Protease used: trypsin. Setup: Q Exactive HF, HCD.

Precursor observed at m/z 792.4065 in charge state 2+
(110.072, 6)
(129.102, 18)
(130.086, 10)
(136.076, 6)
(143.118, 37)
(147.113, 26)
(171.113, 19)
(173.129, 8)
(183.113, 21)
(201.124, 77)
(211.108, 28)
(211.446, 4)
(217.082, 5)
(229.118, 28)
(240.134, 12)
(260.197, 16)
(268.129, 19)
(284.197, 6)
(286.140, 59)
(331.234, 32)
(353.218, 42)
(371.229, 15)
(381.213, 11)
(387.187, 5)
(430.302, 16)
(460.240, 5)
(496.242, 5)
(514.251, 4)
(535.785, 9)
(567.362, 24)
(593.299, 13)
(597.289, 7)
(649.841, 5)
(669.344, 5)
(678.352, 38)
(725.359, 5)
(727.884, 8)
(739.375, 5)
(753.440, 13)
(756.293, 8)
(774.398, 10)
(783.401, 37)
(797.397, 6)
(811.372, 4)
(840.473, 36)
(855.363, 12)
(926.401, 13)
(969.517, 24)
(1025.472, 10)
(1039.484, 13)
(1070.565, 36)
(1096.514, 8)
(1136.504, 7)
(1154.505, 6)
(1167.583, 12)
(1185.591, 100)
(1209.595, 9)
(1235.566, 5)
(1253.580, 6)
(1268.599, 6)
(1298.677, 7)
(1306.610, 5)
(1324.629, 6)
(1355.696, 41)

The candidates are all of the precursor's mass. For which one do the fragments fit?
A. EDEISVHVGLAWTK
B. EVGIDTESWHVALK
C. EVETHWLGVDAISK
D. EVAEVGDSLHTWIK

EVGIDTESWHVALK, option B. Number of matched b and y ions: 2 for A, 23 for B, 5 for C and 7 for D.

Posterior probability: 99%
Explained peaks: 110.072 [H immonium], 129.102 [y1-18], 130.086 [y1-17], 143.118 [int. GI-28], 147.113 [y1], 171.113 [int. GI], 201.124 [a2], 211.108 [b2-18], 217.082 [int. DT], 229.118 [b2], 260.197 [y2], 268.129 [b3-18], 284.197 [int. VAL], 286.140 [b3], 331.234 [y3], 381.213 [b4-18], 387.187 [int. GIDT], 430.302 [y4], 496.242 [b5-18], 514.251 [b5], 535.785 [y9^2], 567.362 [y5], 593.299 [y10^2], 597.289 [b6-18], 649.841 [y11^2], 669.344 [y12-18^2], 678.352 [y12^2], 727.884 [y13^2], 753.440 [y6], 783.401 [precursor-18^2], 840.473 [y7], 969.517 [y8], 1070.565 [y9], 1136.504 [b10-18], 1154.505 [b10], 1167.583 [y10-18], 1185.591 [y10], 1235.566 [b11-18], 1253.580 [b11], 1298.677 [y11], 1306.610 [b12-18], 1324.629 [b12], 1355.696 [y12]